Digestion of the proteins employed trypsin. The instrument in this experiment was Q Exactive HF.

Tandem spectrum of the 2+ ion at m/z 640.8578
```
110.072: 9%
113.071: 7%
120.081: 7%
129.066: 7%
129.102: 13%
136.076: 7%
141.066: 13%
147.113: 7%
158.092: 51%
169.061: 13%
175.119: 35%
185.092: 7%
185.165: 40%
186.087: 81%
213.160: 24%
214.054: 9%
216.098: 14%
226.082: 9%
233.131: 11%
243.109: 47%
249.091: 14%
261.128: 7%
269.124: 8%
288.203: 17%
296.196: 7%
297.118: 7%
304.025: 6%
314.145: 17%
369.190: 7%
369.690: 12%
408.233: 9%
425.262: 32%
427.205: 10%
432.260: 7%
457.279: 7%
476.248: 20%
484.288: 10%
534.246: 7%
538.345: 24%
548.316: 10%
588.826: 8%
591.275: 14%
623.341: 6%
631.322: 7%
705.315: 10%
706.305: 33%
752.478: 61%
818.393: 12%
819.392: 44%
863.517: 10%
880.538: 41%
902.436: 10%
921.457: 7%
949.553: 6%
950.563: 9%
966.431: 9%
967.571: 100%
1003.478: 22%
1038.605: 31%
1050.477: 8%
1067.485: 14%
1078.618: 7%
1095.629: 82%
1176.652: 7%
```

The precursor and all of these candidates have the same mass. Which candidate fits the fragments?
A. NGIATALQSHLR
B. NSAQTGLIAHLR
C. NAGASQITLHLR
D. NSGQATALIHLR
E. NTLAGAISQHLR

Option C, NAGASQITLHLR. b and y ions matched: 3 for A, 4 for B, 14 for C, 4 for D and 4 for E.

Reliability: 99%
Marked peaks:
ion	m/z
imm. H	110.072
internal AG	129.066
a2+	158.092
b2-NH3+	169.061
y1+	175.119
b2+	186.087
internal SQ	216.098
b3-NH3+	226.082
b3+	243.109
y2+	288.203
b4-NH3+	297.118
b4+	314.145
y3-NH3+	408.233
y3+	425.262
y7-NH3++	432.260
y8++	484.288
y4+	538.345
y10++	548.316
y6+	752.478
y7-NH3+	863.517
y7+	880.538
y8-H2O+	949.553
y8+	967.571
y9+	1038.605
y10+	1095.629